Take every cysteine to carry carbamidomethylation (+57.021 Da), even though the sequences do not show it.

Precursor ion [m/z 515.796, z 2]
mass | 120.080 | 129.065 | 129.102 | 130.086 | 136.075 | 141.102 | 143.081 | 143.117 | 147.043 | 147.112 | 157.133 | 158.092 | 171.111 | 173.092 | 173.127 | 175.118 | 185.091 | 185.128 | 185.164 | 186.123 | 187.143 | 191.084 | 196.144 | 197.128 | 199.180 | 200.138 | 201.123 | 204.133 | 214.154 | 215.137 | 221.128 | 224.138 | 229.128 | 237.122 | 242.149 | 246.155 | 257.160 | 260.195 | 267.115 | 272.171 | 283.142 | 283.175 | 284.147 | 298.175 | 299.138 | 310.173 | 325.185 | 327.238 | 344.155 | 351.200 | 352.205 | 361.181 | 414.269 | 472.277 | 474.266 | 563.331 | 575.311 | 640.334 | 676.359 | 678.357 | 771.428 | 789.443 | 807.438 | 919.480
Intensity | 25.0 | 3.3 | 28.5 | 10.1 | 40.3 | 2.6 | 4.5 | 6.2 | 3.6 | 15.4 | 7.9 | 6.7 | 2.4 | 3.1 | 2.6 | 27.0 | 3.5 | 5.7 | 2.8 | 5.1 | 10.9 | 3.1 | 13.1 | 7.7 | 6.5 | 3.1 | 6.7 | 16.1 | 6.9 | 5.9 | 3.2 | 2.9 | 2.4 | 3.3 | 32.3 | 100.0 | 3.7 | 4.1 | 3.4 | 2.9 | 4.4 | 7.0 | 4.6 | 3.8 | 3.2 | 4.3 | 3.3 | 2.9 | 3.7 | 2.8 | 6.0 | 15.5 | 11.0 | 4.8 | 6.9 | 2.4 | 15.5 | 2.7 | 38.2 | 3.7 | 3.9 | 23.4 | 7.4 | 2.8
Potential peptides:
* AGILTTLN[Deamidated]AR	99%
Mods: deamidation on N8
Molecular formula: C44H79N13O15
Calculated monoisotopic mass: 1029.5819 Da
Observed mass: 1029.577 Da
Residues whose order the peaks leave open: A1-G2
Fragment assignments: 246.155 is y2+, 676.359 is y6+, 242.149 is b3+, 175.118 is y1+, 789.443 is y7+, 361.181 is y3+, 575.311 is y5+, 187.143 is int(LT-CO), 197.128 is int(LT-H2O), 474.266 is y4+, 214.154 is a3+, 158.092 is y1-NH3+, 143.117 is int(GI-CO), 215.137 is int(LT), 771.428 is y7-H2O+, 344.155 is y3-NH3+, 129.065 is b2+, 224.138 is b3-H2O+, 229.128 is y2-NH3+, 171.111 is int(GI)

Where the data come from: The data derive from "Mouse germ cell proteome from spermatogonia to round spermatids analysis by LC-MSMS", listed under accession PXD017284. Sample origin: Mus musculus. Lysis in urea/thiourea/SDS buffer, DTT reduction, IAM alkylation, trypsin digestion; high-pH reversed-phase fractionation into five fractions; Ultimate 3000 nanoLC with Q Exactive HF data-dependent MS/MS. The sample: material: male germ cells; fraction: fraction 2. Digestion: trypsin. The spectra come from Q Exactive HF, and fragmentation was by HCD.